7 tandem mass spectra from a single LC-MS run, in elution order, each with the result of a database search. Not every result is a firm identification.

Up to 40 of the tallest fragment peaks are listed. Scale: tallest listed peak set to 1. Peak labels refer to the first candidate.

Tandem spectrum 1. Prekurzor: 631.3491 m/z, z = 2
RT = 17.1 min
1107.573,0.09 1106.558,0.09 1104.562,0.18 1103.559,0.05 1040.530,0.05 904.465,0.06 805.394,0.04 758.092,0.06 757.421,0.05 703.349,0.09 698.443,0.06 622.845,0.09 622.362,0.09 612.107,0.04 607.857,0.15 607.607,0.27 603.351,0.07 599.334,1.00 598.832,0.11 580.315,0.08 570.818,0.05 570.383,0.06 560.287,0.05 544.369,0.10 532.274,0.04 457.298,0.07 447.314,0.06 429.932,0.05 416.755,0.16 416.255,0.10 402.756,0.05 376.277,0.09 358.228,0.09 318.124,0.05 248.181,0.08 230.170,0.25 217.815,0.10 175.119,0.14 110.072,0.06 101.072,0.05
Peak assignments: {"175.12": "y1", "805.39": "y6", "904.47": "y7", "358.23": "b1", "457.30": "b2", "570.38": "b3", "698.44": "b4", "318.12": "y2-NH3", "622.85": "parent-NH3++", "101.07": "imm. Q", "230.17": "tag ion"}
Rank 1: (tmt)-QVLQTQC(cam)R
Confidence: 0.99
Other contenders: none found

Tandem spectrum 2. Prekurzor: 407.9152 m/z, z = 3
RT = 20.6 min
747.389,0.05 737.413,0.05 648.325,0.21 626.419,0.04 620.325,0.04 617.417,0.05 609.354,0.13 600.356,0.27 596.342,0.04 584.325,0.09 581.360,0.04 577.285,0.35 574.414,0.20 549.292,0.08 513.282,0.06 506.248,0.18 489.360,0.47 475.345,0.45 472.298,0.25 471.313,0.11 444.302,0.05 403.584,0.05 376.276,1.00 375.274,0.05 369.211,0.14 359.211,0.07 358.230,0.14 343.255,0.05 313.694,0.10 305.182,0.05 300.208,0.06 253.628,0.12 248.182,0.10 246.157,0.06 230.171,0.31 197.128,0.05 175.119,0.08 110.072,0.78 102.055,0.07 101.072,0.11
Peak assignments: {"376.28": "y1", "475.35": "y2", "574.41": "y3", "359.21": "b1", "506.25": "b2", "577.29": "b3", "648.33": "b4", "747.39": "b5", "584.33": "b4-CH4SO", "549.29": "a3", "620.33": "a4", "102.06": "imm. E", "230.17": "tag ion"}
Rank 1: (tmt)-EM(ox)AAVVK(tmt)
Confidence: 0.99
Other contenders: none found

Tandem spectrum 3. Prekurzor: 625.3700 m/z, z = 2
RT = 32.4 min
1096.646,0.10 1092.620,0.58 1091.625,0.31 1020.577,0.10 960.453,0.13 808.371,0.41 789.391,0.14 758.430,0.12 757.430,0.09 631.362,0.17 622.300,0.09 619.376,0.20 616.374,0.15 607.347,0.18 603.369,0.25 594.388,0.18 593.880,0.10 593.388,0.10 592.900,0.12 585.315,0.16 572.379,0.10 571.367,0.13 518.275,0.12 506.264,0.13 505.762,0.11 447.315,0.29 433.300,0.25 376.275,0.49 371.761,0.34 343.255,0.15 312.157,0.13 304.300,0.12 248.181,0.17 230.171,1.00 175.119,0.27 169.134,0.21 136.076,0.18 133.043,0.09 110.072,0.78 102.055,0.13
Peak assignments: {"376.28": "y1", "433.30": "y2", "619.38": "y3", "518.28": "b4", "631.36": "b5", "603.37": "a5", "230.17": "tag ion"}
Rank 1: (tmt)-GGSSIWGK(tmt)
Confidence: 0.98
Other contenders: none found

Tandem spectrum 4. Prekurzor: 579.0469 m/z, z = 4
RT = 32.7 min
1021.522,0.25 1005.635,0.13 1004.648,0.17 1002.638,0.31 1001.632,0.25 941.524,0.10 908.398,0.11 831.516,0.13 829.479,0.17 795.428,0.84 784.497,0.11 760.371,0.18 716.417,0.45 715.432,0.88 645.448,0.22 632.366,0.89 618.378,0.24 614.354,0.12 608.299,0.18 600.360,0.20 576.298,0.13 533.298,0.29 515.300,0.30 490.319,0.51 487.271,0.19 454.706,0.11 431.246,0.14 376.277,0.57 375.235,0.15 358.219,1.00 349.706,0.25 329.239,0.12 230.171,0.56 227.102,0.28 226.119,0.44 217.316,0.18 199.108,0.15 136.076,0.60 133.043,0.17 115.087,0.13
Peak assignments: {"376.28": "y1", "608.30": "y8++", "487.27": "b2", "600.36": "b3", "576.30": "y8-CH4SO++", "133.04": "imm. C(cam)", "230.17": "tag ion"}
Rank 1: (tmt)-EQIC(cam)PQIPVDEHDM(ox)K(tmt)
Confidence: 0.90
Other contenders: none found
Probable co-eluting peptide: (tmt)-MATVYPEPQNK(tmt), 3+, precursor 579.32. Ions: y2 490.32, b3 533.30, y3 618.38, b4 632.37, y4 715.43, b5 795.43, y6 941.52, b7 1021.52

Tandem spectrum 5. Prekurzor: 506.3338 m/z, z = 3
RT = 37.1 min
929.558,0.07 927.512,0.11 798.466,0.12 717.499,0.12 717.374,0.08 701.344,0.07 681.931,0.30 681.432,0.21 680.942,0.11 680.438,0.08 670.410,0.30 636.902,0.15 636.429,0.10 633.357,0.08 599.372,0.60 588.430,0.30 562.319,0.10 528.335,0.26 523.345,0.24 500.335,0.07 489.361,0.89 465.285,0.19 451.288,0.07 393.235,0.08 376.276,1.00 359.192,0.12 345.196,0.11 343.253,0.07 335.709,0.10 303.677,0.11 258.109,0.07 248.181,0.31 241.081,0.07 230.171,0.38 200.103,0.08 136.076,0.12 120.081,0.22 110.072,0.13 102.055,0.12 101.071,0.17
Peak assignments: {"376.28": "y1", "489.36": "y2", "588.43": "y3", "929.56": "b6", "465.29": "b6++", "670.41": "b4-NH3", "335.71": "b4-NH3++", "500.34": "parent-H2O+++", "102.06": "imm. E", "230.17": "tag ion"}
Rank 1: (tmt)-RITSLEVIK(tmt)
Confidence: 0.90
Other contenders: none found

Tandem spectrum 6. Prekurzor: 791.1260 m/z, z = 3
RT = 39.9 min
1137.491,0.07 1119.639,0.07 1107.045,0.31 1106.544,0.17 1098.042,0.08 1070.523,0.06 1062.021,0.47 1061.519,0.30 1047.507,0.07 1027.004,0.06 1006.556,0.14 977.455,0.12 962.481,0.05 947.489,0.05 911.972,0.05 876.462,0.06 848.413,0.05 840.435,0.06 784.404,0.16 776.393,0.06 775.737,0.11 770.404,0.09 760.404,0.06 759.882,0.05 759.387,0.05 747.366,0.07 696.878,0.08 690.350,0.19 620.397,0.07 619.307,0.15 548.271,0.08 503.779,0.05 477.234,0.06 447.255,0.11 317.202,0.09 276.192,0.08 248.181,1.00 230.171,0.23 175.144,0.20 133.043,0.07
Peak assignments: {"620.40": "y3", "770.40": "b10++", "230.17": "tag ion"}
Rank 1: (tmt)-K(tmt)AQDEGHLSDIVPFK(tmt)
Confidence: 0.60
Other contenders: none found

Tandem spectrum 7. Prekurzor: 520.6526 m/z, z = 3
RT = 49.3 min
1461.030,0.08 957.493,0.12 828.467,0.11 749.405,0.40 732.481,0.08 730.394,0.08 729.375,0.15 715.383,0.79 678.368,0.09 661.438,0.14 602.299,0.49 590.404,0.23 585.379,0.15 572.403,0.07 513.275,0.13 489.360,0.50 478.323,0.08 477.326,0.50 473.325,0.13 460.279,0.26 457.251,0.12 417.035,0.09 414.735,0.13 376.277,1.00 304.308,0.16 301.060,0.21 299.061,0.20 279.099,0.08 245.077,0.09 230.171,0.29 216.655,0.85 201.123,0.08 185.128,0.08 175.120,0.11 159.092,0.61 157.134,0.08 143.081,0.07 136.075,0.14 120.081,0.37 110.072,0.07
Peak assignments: {"376.28": "y1", "477.33": "y2", "590.40": "y3", "661.44": "y4", "732.48": "y5", "602.30": "b4", "715.38": "b5", "828.47": "b6", "572.40": "y3-H2O", "230.17": "tag ion"}
Rank 1: (tmt)-GEADILAALTK(tmt)
Confidence: 0.99
Other contenders: none found

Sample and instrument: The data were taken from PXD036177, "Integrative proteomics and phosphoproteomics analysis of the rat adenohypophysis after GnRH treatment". Sample source (organism): Rattus norvegicus. The sample: material: adenohypophysis; multiplexed conditions: negative control and GnRH (gonadorelin) treated. Proteolytic enzyme: trypsin. Which instrument and fragmentation? Q Exactive HF and HCD.